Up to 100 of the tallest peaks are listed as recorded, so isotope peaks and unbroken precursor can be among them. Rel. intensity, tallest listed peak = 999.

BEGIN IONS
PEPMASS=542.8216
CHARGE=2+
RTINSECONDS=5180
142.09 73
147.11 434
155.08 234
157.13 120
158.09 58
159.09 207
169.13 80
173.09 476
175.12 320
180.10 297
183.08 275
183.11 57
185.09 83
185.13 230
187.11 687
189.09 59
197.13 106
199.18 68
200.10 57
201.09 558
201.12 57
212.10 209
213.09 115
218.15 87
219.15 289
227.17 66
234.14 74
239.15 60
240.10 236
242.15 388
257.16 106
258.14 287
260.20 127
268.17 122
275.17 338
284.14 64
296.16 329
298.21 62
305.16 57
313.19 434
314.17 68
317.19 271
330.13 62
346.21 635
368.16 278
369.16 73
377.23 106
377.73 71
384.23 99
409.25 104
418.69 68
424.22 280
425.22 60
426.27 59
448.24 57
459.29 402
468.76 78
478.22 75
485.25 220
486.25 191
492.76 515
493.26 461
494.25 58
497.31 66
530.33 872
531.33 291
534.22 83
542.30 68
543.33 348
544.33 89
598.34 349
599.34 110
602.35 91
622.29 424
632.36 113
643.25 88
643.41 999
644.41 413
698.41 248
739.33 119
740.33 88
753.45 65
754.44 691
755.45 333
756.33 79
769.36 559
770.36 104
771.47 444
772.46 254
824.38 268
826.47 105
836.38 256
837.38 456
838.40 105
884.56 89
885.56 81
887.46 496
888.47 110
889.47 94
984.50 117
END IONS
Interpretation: EALQLALAQK - very strong, 99%
Mods: none
Chemical formula: C48H85N13O15
Calculated monoisotopic mass: 1083.6288 Da
Precursor mass error: -0.1 ppm
Explained intensity: 41%
Bonds covered: 8 of 9
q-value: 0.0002
Observed mass: 1083.629 Da
Assigned peaks: 147.11 is y1, 173.09 is a2, 183.08 is b2-H2O, 201.09 is b2, 257.16 is y2-H2O, 258.14 is y2-NH3, 275.17 is y2, 296.16 is b3-H2O, 298.21 is int. LAL, 313.19 is int. ALQ, 314.17 is b3, 346.21 is y3, 384.23 is int. ALAQ, 424.22 is b4-H2O, 459.29 is y4, 530.33 is y5, 531.33 is y5 iso1, 643.41 is y6, 644.41 is y6 iso1, 754.44 is y7-NH3, 755.45 is y7-NH3 iso1, 771.47 is y7, 884.56 is y8

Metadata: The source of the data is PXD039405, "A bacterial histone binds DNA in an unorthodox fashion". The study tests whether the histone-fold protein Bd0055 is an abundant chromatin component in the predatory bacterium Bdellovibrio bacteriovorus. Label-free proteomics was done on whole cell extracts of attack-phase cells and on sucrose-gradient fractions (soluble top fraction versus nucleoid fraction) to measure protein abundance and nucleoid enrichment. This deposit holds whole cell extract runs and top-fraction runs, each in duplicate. The sample: organism: Bdellovibrio bacteriovorus; material: cells; extract: whole cell extract; method: Q Exactive, HCD, 120 min gradient. The peptides come from proteins digested with trypsin. The method of fragmentation was HCD.